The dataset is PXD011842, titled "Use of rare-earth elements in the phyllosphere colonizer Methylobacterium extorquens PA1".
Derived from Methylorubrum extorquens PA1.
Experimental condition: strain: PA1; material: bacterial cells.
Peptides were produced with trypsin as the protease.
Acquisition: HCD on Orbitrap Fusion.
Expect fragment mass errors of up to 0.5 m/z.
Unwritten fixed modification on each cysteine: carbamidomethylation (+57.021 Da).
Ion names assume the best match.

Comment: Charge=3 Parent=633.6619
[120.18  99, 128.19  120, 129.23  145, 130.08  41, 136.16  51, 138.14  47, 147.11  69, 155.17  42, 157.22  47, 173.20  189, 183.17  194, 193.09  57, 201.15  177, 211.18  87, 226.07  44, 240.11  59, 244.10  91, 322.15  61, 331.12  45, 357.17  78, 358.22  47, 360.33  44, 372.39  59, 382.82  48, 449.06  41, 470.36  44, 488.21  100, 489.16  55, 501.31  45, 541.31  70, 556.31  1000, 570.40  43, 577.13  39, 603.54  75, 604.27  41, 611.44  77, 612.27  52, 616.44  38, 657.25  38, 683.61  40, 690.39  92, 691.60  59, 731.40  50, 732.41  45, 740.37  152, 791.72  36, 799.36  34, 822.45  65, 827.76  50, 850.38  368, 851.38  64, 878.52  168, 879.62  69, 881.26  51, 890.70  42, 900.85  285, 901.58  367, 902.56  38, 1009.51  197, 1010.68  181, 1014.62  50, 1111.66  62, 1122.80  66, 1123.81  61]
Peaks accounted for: [(147.11, "y1 +K"), (360.33, "y3 +NV"), (488.21, "y5 +GA"), (603.54, "y6 +D"), (731.40, "y7 +Q"), (878.52, "y8 +F"), (1009.51, "y9 +M"), (683.61, "y12++ +DKI"), (740.37, "y13++ +L"), (850.38, "y15++ +GY"), (900.85, "y16++ +T"), (201.15, "b2 +VT"), (211.18, "b4++ +GY"), (890.70, "b8"), (129.23, "y1-H2O"), (470.36, "y5-H2O"), (183.17, "b2-H2O"), (240.11, "b3-H2O"), (173.20, "a2"), (120.18, "imm(F)"), (136.16, "imm(Y)"), (879.62, "y8 M+1")]
Call: VTGYLDKIMFQDGANVK, very high
Modified residues: none
Theoretical neutral mass: 1897.9608 Da
Error: +1.6 ppm
Share of listed intensity explained: 42%
Backbone bonds with an ion: 11 of 16
Precursor neutral mass: 1897.964 Da